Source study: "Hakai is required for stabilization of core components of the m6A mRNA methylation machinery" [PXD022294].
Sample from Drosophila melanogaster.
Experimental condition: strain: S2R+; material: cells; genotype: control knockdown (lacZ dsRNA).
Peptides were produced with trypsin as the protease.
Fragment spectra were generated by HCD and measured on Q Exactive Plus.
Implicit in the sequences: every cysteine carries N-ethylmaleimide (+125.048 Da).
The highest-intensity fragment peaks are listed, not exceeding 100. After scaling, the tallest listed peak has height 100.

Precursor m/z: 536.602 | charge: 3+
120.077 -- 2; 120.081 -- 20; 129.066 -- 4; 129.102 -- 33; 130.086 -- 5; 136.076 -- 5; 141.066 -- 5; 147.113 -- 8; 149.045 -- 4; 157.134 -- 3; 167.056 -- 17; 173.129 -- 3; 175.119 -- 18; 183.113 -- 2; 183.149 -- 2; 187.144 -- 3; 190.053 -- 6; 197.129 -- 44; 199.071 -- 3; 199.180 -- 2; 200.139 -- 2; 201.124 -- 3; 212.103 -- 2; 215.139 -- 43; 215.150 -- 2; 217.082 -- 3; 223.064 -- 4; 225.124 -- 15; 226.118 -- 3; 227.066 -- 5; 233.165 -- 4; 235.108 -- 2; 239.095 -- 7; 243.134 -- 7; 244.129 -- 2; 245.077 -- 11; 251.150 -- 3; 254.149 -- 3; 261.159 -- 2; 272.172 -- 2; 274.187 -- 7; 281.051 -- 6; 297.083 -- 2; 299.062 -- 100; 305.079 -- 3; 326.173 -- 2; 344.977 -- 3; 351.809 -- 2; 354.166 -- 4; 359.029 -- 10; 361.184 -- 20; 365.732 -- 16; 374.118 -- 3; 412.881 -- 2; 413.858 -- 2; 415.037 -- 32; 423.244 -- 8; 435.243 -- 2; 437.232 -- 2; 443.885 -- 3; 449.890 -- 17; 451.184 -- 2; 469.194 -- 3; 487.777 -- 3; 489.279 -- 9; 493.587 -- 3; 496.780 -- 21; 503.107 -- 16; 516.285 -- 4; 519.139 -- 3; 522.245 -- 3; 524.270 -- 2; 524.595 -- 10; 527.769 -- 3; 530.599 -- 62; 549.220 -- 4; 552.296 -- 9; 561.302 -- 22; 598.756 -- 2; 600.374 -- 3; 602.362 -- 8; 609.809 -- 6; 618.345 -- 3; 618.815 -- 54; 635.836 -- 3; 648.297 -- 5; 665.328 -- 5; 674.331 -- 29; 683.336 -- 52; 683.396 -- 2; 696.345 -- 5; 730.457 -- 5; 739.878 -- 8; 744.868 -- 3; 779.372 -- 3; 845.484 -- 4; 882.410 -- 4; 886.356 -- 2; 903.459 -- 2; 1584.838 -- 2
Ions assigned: 530.60 [prec-H2O^3]; 618.82 [y10^2]; 683.34 [y11^2]; 215.14 [a2]; 674.33 [y11-H2O^2]; 561.30 [y9^2]; 496.78 [y8^2]; 361.18 [y3]; 120.08 [immonium F]; 175.12 [y1]; 365.73 [y6^2]; 225.12 [b2-H2O]; 245.08 [int(ED)]; 552.30 [y9-H2O^2]; 489.28 [y4]; 602.36 [y5]; 739.88 [y12^2]; 423.24 [y7^2]; 243.13 [b2]; 609.81 [y10-H2O^2]; 730.46 [y6]; 227.07 [int(ED-H2O)]; 845.48 [y7]; 354.17 [b3-H2O]; 217.08 [int(ED-CO)]; 493.59 [y12^3]; 374.12 [int(EDE)]; 487.78 [y8-H2O^2]; 469.19 [b4-H2O]; 412.88 [y10^3]; 244.13 [int(DK)]
Rank 1: ELEDEFDKLKGER [0.99]
PTMs: none
Chemical formula: C69H110N18O26
Matched intensity: 50%
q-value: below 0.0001
Order not shown by the fragments: G11-E12